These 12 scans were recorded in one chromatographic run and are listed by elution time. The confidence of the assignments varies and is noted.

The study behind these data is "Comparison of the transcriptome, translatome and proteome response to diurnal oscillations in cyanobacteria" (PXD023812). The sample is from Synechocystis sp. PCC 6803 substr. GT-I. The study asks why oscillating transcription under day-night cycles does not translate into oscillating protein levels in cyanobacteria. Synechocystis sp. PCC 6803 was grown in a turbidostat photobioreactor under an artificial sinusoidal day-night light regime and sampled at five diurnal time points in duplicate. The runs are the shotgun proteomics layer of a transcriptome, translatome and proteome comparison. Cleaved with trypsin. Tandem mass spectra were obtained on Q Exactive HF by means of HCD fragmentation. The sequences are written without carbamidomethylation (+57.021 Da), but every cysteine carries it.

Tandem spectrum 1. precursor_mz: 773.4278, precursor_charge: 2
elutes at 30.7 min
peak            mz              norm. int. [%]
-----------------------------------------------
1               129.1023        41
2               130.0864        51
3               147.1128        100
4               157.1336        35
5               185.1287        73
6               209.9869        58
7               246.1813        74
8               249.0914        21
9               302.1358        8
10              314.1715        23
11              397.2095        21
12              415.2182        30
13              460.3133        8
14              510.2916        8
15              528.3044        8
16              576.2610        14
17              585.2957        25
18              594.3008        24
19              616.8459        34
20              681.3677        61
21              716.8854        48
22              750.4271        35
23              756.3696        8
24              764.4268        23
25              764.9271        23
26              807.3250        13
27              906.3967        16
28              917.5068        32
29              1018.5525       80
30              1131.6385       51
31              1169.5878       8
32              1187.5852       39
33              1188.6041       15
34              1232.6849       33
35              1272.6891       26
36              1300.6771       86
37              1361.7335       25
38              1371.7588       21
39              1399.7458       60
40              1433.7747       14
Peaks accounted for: y1 at 147.1128; y2 at 246.1813; y4 at 460.3133; y8 at 917.5068; y9 at 1018.5525; y10 at 1131.6385; y11 at 1232.6849; y11++ at 616.8459; y12 at 1361.7335; y12++ at 681.3677; y13++ at 716.8854; b2 at 185.1287; b3 at 314.1715; b4 at 415.2182; b5 at 528.3044; b11 at 1187.5852; b11++ at 594.3008; b12 at 1300.6771; b13 at 1399.7458; y1-H2O at 129.1023; y1-NH3 at 130.0864; b4-H2O at 397.2095; b5-H2O at 510.2916; b11-H2O at 1169.5878; b11-H2O++ at 585.2957; a2 at 157.1336; precursor-H2O++ at 764.4268; internal-AET at 302.1358; precursor-H2O++ 13C at 764.9271
Best match: IAETLTGS(fo)RETIVK
Chance of being right: 0.80
Lower-ranked matches: IAETLTGSRET(fo)IVK (prob. 0.05)

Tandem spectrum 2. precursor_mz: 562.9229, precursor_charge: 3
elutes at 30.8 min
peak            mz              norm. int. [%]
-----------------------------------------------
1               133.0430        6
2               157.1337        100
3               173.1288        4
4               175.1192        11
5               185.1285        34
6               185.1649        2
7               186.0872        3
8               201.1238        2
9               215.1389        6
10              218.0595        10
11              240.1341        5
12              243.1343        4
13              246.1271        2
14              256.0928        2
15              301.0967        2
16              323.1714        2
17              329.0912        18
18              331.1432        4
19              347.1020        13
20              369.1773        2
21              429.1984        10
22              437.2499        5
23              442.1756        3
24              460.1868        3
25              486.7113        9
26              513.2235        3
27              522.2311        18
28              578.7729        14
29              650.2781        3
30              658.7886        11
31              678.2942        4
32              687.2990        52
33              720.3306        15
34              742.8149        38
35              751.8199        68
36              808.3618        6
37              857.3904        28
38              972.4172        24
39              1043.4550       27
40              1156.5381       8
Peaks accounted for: y1 at 175.1192; y3 at 437.2499; y6 at 720.3306; y7 at 857.3904; y7++ at 429.1984; y8 at 972.4172; y8++ at 486.7113; y9 at 1043.4550; y9++ at 522.2311; y10 at 1156.5381; y10++ at 578.7729; y11++ at 658.7886; y12++ at 687.2990; y13++ at 751.8199; y14++ at 808.3618; b2 at 185.1285; y9-H2O++ at 513.2235; y11-NH3++ at 650.2781; y12-H2O++ at 678.2942; y13-H2O++ at 742.8149; a2 at 157.1337; internal-LE-CO at 215.1389; internal-GC at 218.0595; internal-LE at 243.1343; internal-EGC-H2O at 329.0912; internal-GCL at 331.1432; internal-EGC at 347.1020; internal-LEGC at 460.1868; imm(C(cam)) at 133.0430
Best match: ALEGCLADHN(-nh3)GEYVR
Chance of being right: 0.70
Lower-ranked matches: none

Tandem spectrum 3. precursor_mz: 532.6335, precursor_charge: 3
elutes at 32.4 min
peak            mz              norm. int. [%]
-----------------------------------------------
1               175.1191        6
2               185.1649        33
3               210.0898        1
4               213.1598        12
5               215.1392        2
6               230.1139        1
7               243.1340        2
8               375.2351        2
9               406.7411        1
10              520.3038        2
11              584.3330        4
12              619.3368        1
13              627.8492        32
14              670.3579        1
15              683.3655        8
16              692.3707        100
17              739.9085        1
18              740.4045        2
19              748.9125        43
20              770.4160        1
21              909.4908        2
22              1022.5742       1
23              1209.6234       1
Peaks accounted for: y1 at 175.1191; y3 at 375.2351; y7 at 770.4160; y9++ at 520.3038; y10++ at 584.3330; y11++ at 627.8492; y12++ at 692.3707; y13++ at 748.9125; b2 at 213.1598; y8-NH3 at 909.4908; y9-NH3 at 1022.5742; y11-NH3++ at 619.3368; y12-H2O++ at 683.3655; y13-H2O++ at 739.9085; y13-NH3++ at 740.4045; a2 at 185.1649; internal-IT at 215.1392; internal-LE at 243.1340
Best match: VLESQLRN(-nh3)GQITVR
Chance of being right: 0.60
Lower-ranked matches: VLESQLRNGQ(-nh3)ITVR (prob. 0.10)

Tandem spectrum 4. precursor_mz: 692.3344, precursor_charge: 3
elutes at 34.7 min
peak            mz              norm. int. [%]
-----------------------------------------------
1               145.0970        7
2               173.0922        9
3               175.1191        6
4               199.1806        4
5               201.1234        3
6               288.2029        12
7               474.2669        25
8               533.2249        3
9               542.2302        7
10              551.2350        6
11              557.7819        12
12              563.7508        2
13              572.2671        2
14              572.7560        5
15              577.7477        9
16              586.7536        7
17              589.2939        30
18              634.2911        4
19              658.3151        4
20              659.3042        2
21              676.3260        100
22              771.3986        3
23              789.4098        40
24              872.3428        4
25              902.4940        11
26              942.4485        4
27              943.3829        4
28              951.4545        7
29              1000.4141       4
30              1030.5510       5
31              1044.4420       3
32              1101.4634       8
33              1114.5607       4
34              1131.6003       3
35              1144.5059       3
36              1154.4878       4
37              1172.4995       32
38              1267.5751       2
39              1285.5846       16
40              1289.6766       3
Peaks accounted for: y1 at 175.1191; y2 at 288.2029; y4 at 474.2669; y5 at 589.2939; y6 at 676.3260; y7 at 789.4098; y8 at 902.4940; y10 at 1030.5510; y11 at 1131.6003; y13 at 1289.6766; y19++ at 951.4545; b2 at 173.0922; b11 at 1044.4420; b12 at 1101.4634; b12++ at 551.2350; b13 at 1172.4995; b13++ at 586.7536; b14 at 1285.5846; y5-NH3 at 572.2671; y6-H2O at 658.3151; y6-NH3 at 659.3042; y7-H2O at 771.3986; y19-H2O++ at 942.4485; b12-H2O++ at 542.2302; b13-H2O at 1154.4878; b13-H2O++ at 577.7477; b14-H2O at 1267.5751; b14-H2O++ at 634.2911; a2 at 145.0970; a13 at 1144.5059; internal-LS at 201.1234
Best match: ATGTMGEHSATGALLSN(deam)GEIR at M+1
Chance of being right: 0.90
Lower-ranked matches: none
Matched intensity: 90% | Cleavages seen: 12 of 20

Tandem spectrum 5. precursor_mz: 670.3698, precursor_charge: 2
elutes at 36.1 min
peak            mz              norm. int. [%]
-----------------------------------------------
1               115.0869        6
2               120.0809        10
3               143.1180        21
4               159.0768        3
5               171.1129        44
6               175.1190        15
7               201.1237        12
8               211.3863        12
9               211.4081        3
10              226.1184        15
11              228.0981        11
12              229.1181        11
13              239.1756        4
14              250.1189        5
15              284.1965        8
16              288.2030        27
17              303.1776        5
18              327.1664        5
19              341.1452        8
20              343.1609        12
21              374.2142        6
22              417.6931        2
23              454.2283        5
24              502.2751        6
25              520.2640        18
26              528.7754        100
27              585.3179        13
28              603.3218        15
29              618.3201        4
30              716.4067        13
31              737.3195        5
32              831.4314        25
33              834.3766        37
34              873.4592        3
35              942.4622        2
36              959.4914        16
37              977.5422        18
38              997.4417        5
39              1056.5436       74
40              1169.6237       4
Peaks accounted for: y1 at 175.1190; y2 at 303.1776; y3 at 374.2142; y4 at 502.2751; y5 at 603.3218; y6 at 716.4067; y7 at 831.4314; y8 at 959.4914; y9 at 1056.5436; y9++ at 528.7754; y10 at 1169.6237; y10++ at 585.3179; b2 at 171.1129; b3 at 284.1965; y8-NH3 at 942.4622; y9-NH3++ at 520.2640; a2 at 143.1180; internal-N(deam)L-CO at 201.1237; internal-PQ at 226.1184; internal-N(deam)L at 229.1181; internal-PQN(deam) at 341.1452; internal-LPQN(deam) at 454.2283
Best match: AVLPQN(deam)LTQAQR
Chance of being right: 0.99
Lower-ranked matches: none
Matched intensity: 72% | Cleavages seen: 10 of 11

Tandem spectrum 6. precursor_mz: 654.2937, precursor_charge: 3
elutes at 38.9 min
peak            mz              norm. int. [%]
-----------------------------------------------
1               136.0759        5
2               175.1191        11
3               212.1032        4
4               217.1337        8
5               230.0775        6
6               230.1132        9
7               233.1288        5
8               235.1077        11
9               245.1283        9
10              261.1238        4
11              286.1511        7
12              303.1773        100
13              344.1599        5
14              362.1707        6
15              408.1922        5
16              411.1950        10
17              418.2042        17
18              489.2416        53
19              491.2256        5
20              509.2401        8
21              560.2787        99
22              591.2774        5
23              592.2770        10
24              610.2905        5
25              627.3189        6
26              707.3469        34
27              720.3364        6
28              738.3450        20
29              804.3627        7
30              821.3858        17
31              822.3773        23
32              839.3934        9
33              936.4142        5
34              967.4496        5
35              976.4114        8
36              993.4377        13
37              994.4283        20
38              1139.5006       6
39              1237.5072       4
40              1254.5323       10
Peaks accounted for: y1 at 175.1191; y2 at 303.1773; y3 at 418.2042; y4 at 489.2416; y5 at 560.2787; y6 at 707.3469; y7 at 822.3773; y8 at 936.4142; y9 at 993.4377; b2 at 245.1283; b3 at 408.1922; b4 at 509.2401; b5 at 610.2905; b6 at 738.3450; b7 at 839.3934; b10 at 1139.5006; b11 at 1254.5323; y2-NH3 at 286.1511; y7-H2O at 804.3627; y9-NH3 at 976.4114; b4-H2O at 491.2256; b5-H2O at 592.2770; b6-H2O at 720.3364; b7-H2O at 821.3858; b11-NH3 at 1237.5072; a2 at 217.1337; internal-TQ-H2O at 212.1032; internal-NN(deam) at 230.0775; internal-TQ at 230.1132; internal-PY-CO at 233.1288; internal-PY at 261.1238; internal-PYT-H2O at 344.1599; internal-PYT at 362.1707; internal-PYTTQ at 591.2774; imm(Y) at 136.0759
Best match: FPYTTQTQ(deam)GNN(deam)FAADQR
Chance of being right: 0.45
Lower-ranked matches: FPYTTQTQGN(deam)N(deam)FAADQR (prob. 0.40); FPYTTQTQ(deam)GN(deam)NFAADQR (prob. 0.10)

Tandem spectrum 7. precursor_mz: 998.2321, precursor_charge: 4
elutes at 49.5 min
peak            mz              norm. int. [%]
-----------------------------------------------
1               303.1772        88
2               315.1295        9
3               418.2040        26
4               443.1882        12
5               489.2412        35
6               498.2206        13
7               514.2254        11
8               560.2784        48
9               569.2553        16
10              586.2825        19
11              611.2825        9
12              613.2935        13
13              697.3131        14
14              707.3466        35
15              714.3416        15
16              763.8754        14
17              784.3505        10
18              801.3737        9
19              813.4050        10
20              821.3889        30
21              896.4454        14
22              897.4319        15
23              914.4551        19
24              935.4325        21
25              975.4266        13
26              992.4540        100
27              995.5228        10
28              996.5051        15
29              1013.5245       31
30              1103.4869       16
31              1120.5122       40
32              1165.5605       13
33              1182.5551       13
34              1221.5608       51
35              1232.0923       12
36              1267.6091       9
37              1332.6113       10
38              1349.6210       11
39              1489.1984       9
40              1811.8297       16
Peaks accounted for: y2 at 303.1772; y3 at 418.2040; y4 at 489.2412; y5 at 560.2784; y6 at 707.3466; y7 at 821.3889; y8 at 935.4325; y9 at 992.4540; y10 at 1120.5122; y11 at 1221.5608; y11++ at 611.2825; y12 at 1349.6210; y16 at 1811.8297; y20++ at 1182.5551; y21++ at 1232.0923; y22++ at 1267.6091; b6 at 586.2825; b7 at 714.3416; b8 at 801.3737; b9 at 914.4551; b10 at 1013.5245; y9-NH3 at 975.4266; y10-NH3 at 1103.4869; b5-NH3 at 498.2206; b6-NH3 at 569.2553; b7-NH3 at 697.3131; b8-NH3 at 784.3505; b9-H2O at 896.4454; b9-NH3 at 897.4319; b10-H2O at 995.5228; b10-NH3 at 996.5051; internal-ADQ at 315.1295
Best match: ALTDNAQSLVN(deam)GAAQAVYNKFPYTTQTQGNNFAADQR at M+1
Chance of being right: 0.90
Lower-ranked matches: none
Matched intensity: 89% | Cleavages seen: 20 of 36

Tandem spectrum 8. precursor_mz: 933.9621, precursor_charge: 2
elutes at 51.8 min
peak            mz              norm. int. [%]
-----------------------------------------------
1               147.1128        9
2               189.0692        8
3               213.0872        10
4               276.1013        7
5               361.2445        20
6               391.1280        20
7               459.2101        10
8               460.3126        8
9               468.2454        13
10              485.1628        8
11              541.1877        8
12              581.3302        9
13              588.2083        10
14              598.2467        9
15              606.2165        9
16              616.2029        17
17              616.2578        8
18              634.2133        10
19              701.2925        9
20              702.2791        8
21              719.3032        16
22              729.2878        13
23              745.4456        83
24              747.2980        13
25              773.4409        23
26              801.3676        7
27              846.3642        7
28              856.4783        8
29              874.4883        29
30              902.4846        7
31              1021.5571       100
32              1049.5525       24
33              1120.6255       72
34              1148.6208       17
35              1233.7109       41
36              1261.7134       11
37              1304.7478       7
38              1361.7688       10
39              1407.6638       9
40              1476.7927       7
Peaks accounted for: y1 at 147.1128; y3 at 361.2445; y4 at 460.3126; y7 at 745.4456; y8 at 874.4883; y9 at 1021.5571; y10 at 1120.6255; y11 at 1233.7109; y12 at 1304.7478; y13 at 1361.7688; y14 at 1476.7927; b2 at 189.0692; b3 at 276.1013; b4 at 391.1280; b7 at 634.2133; b8 at 747.2980; b9 at 846.3642; y8-H2O at 856.4783; b7-H2O at 616.2029; b8-H2O at 729.2878; a7 at 606.2165; a8 at 719.3032
Best match: MGSDS(fo)GALVFEPSTVTIK
Chance of being right: 0.90
Lower-ranked matches: none
Matched intensity: 72% | Cleavages seen: 13 of 17

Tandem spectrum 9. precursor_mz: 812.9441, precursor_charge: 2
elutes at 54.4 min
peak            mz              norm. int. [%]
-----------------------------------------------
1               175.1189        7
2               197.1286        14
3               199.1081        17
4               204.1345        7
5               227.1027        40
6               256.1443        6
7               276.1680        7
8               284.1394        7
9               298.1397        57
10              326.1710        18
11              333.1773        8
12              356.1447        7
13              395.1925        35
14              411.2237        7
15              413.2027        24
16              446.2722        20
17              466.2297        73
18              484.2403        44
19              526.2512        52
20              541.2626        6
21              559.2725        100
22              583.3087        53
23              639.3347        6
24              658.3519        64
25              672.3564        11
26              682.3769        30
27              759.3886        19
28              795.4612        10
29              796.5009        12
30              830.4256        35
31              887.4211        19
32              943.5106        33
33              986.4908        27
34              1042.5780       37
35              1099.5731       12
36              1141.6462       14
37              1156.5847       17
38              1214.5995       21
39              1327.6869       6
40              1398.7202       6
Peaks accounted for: y2 at 204.1345; y3 at 333.1773; y5 at 559.2725; y6 at 672.3564; y7 at 759.3886; y8 at 830.4256; y9 at 943.5106; y10 at 1042.5780; y11 at 1141.6462; b2 at 197.1286; b3 at 326.1710; b4 at 413.2027; b5 at 484.2403; b6 at 583.3087; b7 at 682.3769; b8 at 795.4612; y5-H2O at 541.2626; b4-H2O at 395.1925; b5-H2O at 466.2297; internal-PE-CO at 199.1081; internal-PE at 227.1027; internal-PEE at 356.1447
Best match: (+26)-LGESAVVLASIPEEGK
Chance of being right: 0.90
Lower-ranked matches: none
Matched intensity: 64% | Cleavages seen: 12 of 15

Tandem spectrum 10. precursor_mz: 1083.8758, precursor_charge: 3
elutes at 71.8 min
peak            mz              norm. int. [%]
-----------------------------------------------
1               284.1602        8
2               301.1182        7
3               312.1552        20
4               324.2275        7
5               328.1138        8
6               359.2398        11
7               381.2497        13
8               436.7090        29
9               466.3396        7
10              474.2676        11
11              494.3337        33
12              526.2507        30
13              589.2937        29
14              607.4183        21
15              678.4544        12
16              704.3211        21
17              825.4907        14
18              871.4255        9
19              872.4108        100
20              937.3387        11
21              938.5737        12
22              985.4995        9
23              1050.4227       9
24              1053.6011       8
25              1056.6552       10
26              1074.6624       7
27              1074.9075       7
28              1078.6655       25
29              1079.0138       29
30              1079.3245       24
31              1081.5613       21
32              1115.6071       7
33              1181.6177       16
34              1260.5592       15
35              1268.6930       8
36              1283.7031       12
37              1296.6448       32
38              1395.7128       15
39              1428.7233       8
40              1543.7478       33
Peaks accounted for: y3 at 359.2398; y4 at 474.2676; y5 at 589.2937; y6 at 704.3211; y8 at 872.4108; y8++ at 436.7090; y9 at 985.4995; y11 at 1181.6177; y12 at 1296.6448; y13 at 1395.7128; b4 at 381.2497; b5 at 494.3337; b6 at 607.4183; b7 at 678.4544; b8 at 825.4907; b9 at 938.5737; b10 at 1053.6011; b12 at 1268.6930; b13 at 1428.7233; b14 at 1543.7478; a5 at 466.3396; internal-PDV at 312.1552; internal-IPI at 324.2275; internal-DPD at 328.1138; internal-PDVVD at 526.2507
Best match: LGIPIIAM(ox)LDTNCDPDVVDVPIPAN(deam)DDAIR
Chance of being right: 0.98
Lower-ranked matches: none
Matched intensity: 72% | Cleavages seen: 19 of 29

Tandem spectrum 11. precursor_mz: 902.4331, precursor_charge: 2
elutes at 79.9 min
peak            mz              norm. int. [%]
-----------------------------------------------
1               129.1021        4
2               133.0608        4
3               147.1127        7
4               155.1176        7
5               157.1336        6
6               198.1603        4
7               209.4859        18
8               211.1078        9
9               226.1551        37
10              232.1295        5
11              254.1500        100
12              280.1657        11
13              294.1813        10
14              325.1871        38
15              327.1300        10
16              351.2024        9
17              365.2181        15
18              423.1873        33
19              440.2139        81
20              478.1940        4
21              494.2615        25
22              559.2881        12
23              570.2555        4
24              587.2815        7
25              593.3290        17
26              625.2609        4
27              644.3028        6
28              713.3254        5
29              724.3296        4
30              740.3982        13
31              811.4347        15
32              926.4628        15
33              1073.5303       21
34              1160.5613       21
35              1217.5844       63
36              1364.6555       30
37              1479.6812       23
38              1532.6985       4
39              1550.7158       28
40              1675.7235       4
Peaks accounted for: y1 at 147.1127; y2 at 294.1813; y3 at 365.2181; y4 at 494.2615; y5 at 593.3290; y6 at 740.3982; y7 at 811.4347; y8 at 926.4628; y9 at 1073.5303; y10 at 1160.5613; y11 at 1217.5844; y12 at 1364.6555; y13 at 1479.6812; y14 at 1550.7158; b2 at 254.1500; b3 at 325.1871; b4 at 440.2139; b5 at 587.2815; b6 at 644.3028; y1-H2O at 129.1021; y14-H2O at 1532.6985; b4-NH3 at 423.1873; b5-NH3 at 570.2555; b7-H2O at 713.3254; a2 at 226.1551; a5 at 559.2881
Best match: (+26)-INADFGSFDAFVEAFK
Chance of being right: 0.70
Lower-ranked matches: none

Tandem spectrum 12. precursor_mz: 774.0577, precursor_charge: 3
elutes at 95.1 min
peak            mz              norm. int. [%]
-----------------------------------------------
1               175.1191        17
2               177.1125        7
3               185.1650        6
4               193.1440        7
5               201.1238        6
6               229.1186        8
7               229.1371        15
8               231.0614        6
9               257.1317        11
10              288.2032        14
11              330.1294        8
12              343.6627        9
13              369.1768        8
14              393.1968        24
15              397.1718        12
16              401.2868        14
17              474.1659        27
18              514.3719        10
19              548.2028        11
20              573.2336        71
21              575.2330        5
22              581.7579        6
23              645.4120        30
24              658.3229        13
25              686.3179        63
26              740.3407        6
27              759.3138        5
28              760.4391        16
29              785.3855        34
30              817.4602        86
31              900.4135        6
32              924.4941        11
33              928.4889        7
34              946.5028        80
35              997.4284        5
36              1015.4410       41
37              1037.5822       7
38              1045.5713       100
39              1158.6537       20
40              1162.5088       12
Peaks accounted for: y1 at 175.1191; y2 at 288.2032; y3 at 401.2868; y4 at 514.3719; y5 at 645.4120; y6 at 760.4391; y7 at 817.4602; y8 at 946.5028; y9 at 1045.5713; y10 at 1158.6537; b2 at 257.1317; b5 at 573.2336; b6 at 686.3179; b7 at 785.3855; b8 at 900.4135; b9 at 1015.4410; b10 at 1162.5088; y8-H2O at 928.4889; b9-H2O at 997.4284; a2 at 229.1371; a6 at 658.3229; internal-DL-CO at 201.1238; internal-DL at 229.1186; internal-DD at 231.0614; internal-VDD at 330.1294
Best match: (+26)-VMSNDLVDDFIVEGDMLILR
Chance of being right: 0.85
Lower-ranked matches: none
Matched intensity: 82% | Cleavages seen: 16 of 19